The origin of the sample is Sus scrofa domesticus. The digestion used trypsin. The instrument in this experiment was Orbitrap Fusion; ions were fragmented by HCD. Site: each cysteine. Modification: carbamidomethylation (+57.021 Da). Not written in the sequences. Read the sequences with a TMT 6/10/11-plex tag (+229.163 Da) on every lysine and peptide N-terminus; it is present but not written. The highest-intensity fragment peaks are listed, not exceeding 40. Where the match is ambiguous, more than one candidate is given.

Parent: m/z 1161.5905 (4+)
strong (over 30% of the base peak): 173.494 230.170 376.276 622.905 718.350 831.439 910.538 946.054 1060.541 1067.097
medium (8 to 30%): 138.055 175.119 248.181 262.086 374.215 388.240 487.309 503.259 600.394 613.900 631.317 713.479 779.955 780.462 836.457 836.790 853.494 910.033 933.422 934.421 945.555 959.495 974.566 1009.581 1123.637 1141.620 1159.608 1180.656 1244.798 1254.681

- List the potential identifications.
  SAVLISSKPGCFIAGADINM[Oxidation]LSACTTSQEVTQISQEAQR (99%)

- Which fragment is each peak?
  175.119 = y1, 230.170 = intact tag, 262.086 = int(NM[Oxidation]), 374.215 = y3, 388.240 = b2, 487.309 = b3, 503.259 = y4, 600.394 = b4, 613.900 = b8-H2O++, 622.905 = b8++, 631.317 = y5, 713.479 = b5, 718.350 = y6, 779.955 = b11++, 780.462 = b11++ M+1, 831.439 = y7, 853.494 = b12++, 910.033 = b13++, 910.538 = b13++ M+1, 945.555 = b14++, 946.054 = b14++ M+1, 959.495 = y8, 1009.581 = b16++, 1060.541 = y9, 1067.097 = b17++, 1123.637 = b18++, 1159.608 = y10, 1180.656 = b19++, 1244.798 = b8

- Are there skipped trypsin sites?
  None.